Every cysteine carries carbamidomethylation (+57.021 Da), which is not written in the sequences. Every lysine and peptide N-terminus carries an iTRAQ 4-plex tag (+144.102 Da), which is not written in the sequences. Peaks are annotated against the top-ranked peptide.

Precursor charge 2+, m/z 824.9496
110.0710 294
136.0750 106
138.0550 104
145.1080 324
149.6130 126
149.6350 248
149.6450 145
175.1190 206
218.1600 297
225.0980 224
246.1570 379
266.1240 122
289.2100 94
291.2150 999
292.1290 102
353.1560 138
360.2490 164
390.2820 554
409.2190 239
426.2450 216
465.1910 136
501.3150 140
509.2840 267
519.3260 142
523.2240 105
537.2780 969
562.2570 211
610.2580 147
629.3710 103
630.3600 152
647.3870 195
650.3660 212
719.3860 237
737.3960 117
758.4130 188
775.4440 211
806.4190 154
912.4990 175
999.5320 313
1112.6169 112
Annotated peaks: y1 = 291.22, y2 = 390.28, y3 = 519.33, y4 = 647.39, y5 = 775.44, y6 = 912.50, y7 = 999.53, y8 = 1112.62, b1 = 246.16, b2 = 409.22, b3 = 537.28, b4 = 650.37, b5 = 737.40, y3-18 = 501.32, y4-18 = 629.37, y4-17 = 630.36, y5-17 = 758.41, b5-18 = 719.39, a1 = 218.16, a3 = 509.28, internal SH = 225.10, internal HQ = 266.12, internal YQ = 292.13, internal SHQ = 353.16, internal HQQE = 523.22, immonium H = 110.07, immonium Y = 136.08, whole tag = 145.11
Candidate sequences:
  TYQISHQQEVK: high, 99%
Modifications: only the fixed ones
Elemental formula: C67[13C]6H117N19[15N]2O22
Precursor error: +1.4 ppm
Share of listed intensity explained: 79%
From protein: Nuclear pore membrane glycoprotein 210-like (Nup210l, Q9D2F7)
Neutral mass: 1647.885 Da
Stretches of unproven order: none

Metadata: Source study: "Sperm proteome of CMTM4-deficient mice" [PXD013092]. organism=Mus musculus. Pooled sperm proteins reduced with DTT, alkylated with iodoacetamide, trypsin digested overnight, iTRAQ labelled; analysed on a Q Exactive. Sample conditions: material: sperm; itraq mix: Cmtm4 knockout and wild type. Protein cleavage by trypsin. Source instrument: Q Exactive.